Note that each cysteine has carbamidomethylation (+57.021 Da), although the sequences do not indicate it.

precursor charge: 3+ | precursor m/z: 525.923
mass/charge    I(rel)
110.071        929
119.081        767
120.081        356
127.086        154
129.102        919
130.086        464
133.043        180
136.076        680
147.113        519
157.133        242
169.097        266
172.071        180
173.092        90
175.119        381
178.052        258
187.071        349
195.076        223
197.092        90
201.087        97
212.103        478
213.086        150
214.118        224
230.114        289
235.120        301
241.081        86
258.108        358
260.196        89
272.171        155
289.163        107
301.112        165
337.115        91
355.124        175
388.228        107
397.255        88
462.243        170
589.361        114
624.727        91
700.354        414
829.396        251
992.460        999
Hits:
#1 VNGEAIYETHTWR | 0.99
PTMs: none; Theoretical neutral mass: 1574.7478 Da; Taxon: Homo sapiens; Neutral mass: 1574.747 Da; Order taken from the database: V1-N2, G3-I6, T9-H10, T11-W12
Annotation: 110.07 [imm. H] | 136.08 [imm. Y] | 175.12 [y1] | 197.09 [b2-17] | 214.12 [b2] | 258.11 [int. GEA] | 301.11 [int. NGE] | 462.24 [y3] | 700.35 [y5] | 829.40 [y6] | 992.46 [y7]

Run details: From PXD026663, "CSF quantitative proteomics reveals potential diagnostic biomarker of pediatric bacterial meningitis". Material from Homo sapiens was analysed. CSF 50 ul, RapigestSF denaturation, DTT reduction, IAM alkylation, overnight trypsin digestion, desalting; nanoLC (EASY-nLC 1000) Q Exactive Plus, 120 min gradient, DDA HCD. Sample conditions: material: cerebrospinal fluid. The digesting enzyme was trypsin. Fragment peaks have been charge-reduced to 1+ wherever their charge could be determined.